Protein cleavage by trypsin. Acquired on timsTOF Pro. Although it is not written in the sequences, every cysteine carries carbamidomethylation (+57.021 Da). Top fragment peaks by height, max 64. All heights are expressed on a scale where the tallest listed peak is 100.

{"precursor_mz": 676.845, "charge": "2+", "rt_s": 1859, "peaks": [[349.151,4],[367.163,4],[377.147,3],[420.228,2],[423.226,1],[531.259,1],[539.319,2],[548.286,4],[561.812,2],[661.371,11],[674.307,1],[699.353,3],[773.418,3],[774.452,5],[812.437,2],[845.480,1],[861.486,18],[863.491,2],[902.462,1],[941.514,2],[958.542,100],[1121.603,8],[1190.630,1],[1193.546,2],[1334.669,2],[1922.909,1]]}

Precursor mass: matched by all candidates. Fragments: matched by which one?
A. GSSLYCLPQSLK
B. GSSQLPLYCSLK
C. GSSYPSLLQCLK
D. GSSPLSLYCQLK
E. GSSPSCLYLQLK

Option: C; peptide: GSSYPSLLQCLK. Ion types: b and y; matched: 2 for A, 1 for B, 7 for C, 2 for D and 1 for E.

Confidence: 99%
What each peak is:
420.23 y3
548.29 y4
661.37 y5
774.45 y6
861.49 y7
958.54 y8
1121.60 y9
531.26 y4-NH3
941.51 y8-NH3
1190.63 y10-H2O
377.15 b4-H2O
539.32 int. PSLLQ
699.35 int. PSLLQC